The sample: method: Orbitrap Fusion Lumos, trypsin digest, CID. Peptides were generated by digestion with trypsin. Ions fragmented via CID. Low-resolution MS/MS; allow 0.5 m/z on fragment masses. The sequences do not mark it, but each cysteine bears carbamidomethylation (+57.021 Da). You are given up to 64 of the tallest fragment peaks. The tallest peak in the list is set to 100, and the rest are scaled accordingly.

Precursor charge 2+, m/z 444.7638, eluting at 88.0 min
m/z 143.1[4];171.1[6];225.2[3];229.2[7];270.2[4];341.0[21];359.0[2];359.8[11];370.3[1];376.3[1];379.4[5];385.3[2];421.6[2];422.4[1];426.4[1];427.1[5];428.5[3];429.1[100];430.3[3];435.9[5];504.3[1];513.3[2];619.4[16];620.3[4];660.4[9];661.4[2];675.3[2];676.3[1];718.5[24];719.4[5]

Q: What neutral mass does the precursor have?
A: 887.513 Da, obtained as 2 × (m/z − 1.00728).

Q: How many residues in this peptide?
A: Number of residues: 8.

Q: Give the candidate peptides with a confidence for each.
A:
  GLVDKFPL: 99%

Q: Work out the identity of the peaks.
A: 143.1 (a_2), 171.1 (b_2), 229.2 (y_2), 270.2 (b_3), 359.8 (y_6²⁺), 376.3 (y_3), 379.4 (b_7²⁺), 435.9 (precursor-H2O²⁺), 513.3 (b_5), 619.4 (y_5), 620.3 (y_5 iso1), 660.4 (b_6), 661.4 (b_6 iso1), 718.5 (y_6), 719.4 (y_6 iso1)

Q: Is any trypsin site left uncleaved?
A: 1 in total, after K5.

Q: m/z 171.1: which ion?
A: Ion: b_2. m/z: 171.1. Corresponds to the first 2 residues (GL), charge 1+.